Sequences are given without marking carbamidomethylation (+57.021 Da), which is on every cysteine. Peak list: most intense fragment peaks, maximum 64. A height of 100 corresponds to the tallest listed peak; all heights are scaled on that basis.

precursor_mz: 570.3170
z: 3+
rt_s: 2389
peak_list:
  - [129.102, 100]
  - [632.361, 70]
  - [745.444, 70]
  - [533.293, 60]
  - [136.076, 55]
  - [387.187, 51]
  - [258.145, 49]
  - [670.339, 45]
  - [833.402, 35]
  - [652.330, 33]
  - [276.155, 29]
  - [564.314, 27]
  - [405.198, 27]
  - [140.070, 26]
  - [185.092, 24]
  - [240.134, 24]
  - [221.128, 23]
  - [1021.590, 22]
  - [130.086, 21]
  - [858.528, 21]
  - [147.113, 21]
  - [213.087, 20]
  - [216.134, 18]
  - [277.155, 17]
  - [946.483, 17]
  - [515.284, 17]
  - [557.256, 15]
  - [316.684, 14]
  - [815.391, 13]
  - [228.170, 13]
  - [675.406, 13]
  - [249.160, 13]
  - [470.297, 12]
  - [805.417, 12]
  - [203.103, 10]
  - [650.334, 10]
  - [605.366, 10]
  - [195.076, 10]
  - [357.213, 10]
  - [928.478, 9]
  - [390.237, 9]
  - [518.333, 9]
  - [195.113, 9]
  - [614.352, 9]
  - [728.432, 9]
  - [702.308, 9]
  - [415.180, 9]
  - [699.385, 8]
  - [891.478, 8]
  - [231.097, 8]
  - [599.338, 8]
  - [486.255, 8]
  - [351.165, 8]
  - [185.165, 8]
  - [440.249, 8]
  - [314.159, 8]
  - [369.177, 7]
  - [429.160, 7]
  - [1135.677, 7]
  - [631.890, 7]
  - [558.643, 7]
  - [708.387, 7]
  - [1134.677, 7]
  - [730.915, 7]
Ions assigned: 129.102 (y1-H2O), 632.361 (y5), 745.444 (y6), 533.293 (y4), 136.076 (Y immonium), 387.187 (y3-H2O), 258.145 (y2-H2O), 670.339 (b6-H2O), 833.402 (b7-H2O), 276.155 (y2), 564.314 (prec-H2O(3+)), 405.198 (y3), 1021.590 (y8), 130.086 (y1-NH3), 858.528 (y7), 147.113 (y1), 213.087 (b2-H2O), 216.134 (internal-SK), 277.155 (internal-IY), 946.483 (b8-H2O), 515.284 (y4-H2O), 557.256 (b5-H2O), 316.684 (y5(2+)), 228.170 (internal-VK), 675.406 (y11(2+)), 249.160 (internal-IY-CO), 470.297 (internal-LVKE), 203.103 (y3(2+)), 357.213 (internal-VKE), 390.237 (internal-IYL), 518.333 (internal-KIYL), 614.352 (y5-H2O), 231.097 (b2), 486.255 (internal-VKEE), 429.160 (b4-H2O), 1135.677 (y9 iso1), 631.890 (y10(2+)), 708.387 (b12-H2O(2+)), 1134.677 (y9), 730.915 (y12-H2O(2+))
Ranking:
1. ETESKIYLLVKEEK | 99%
PTMs: none; Formula: C77H129N17O26; Theoretical neutral mass: 1707.9295 Da; Explained intensity: 77%; Organism: Homo sapiens; Order not fixed by the main ion series: E1-T2

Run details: Source species: Homo sapiens. The digestion used trypsin. Peptide fragmentation: HCD.